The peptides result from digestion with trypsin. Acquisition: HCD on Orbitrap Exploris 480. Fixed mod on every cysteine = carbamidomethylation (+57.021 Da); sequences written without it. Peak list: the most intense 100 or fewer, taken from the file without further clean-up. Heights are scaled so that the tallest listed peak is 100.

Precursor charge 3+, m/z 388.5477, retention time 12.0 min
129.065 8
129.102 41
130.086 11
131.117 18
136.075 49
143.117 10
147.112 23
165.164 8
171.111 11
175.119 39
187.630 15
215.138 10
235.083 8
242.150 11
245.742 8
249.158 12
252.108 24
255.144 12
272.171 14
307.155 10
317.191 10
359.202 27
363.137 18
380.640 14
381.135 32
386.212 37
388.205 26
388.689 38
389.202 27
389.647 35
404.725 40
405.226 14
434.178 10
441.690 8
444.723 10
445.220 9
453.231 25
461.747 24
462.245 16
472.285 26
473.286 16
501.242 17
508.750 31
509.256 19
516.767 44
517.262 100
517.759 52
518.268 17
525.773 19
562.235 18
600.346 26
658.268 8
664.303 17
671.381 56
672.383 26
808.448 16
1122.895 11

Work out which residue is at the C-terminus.
Arginine, symbol R.

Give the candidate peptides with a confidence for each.
1. LQNHAQLSPR (prob. 99%)

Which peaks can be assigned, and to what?
y1 (175.119), b2 (242.150), NH internal (252.108), y2-NH3 (255.144), y2 (272.171), y3 (359.202), y7²⁺ (404.725), y7²⁺+i (405.226), y8-NH3²⁺ (453.231), y8²⁺ (461.747), y8²⁺+i (462.245), y4 (472.285), y4+i (473.286), y9-H2O²⁺ (516.767), y9-NH3²⁺ (517.262), y9-NH3²⁺+i (517.759), y9²⁺ (525.773), y5 (600.346), y6 (671.381), y6+i (672.383), y7 (808.448)

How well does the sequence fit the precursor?
The expected m/z is 388.5475, making the error +0.5 ppm.

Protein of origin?
CTLH domain-containing protein (gid-7, Q965W8), residues 23 to 32.